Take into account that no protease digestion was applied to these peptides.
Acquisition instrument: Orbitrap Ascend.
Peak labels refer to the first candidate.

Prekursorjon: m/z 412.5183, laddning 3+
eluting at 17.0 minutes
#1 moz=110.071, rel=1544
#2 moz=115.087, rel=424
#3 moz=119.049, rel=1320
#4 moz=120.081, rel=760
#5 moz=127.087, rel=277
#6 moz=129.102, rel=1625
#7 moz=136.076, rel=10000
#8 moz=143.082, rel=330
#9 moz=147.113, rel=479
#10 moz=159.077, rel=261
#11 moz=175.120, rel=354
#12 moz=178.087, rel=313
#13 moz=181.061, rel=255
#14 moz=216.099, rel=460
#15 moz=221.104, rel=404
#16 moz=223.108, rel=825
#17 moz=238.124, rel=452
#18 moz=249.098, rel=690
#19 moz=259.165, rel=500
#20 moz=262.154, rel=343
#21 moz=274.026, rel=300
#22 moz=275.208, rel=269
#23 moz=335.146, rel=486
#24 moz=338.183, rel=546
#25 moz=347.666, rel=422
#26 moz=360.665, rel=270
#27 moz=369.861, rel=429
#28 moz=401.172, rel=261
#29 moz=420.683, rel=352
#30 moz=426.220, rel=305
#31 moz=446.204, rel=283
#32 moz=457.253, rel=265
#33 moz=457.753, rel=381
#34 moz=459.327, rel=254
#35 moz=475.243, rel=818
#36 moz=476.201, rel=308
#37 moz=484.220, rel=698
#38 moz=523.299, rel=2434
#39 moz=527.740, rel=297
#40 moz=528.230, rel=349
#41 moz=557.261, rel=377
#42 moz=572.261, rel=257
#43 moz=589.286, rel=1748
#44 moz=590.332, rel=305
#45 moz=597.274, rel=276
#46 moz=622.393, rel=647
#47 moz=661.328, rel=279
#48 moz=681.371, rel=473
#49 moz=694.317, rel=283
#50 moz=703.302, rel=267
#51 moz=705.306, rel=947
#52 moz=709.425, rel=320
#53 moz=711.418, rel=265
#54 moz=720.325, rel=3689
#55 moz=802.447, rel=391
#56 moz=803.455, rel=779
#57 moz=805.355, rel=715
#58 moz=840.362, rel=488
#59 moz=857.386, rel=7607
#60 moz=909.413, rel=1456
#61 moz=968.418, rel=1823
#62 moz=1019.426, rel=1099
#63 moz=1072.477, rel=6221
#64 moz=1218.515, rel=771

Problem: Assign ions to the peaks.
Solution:
- y2, 338.18
- y3, 475.24
- y3^2, 238.12
- y4, 589.29
- y5, 720.33
- y5^2, 360.67
- y6, 857.39
- y8, 1072.48
- b8^2, 527.74
- y4-NH3, 572.26
- y5-NH3, 703.30
- y6-NH3, 840.36
- y6-NH3^2, 420.68
- y7-NH3, 968.42
- y8-NH3^2, 528.23
- a2, 223.11
- int. SQ, 216.10
- imm(H), 110.07
- imm(Y), 136.08

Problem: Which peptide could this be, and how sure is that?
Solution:
  YSQHMNHRY (confidence 0.99)

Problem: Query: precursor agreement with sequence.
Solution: Calculated m/z: 412.5173; error: +2.3 ppm.

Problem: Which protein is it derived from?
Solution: Zinc finger E-box-binding homeobox 1 (ZEB1, P37275), residues 975 to 983 (shared; other genes: 1).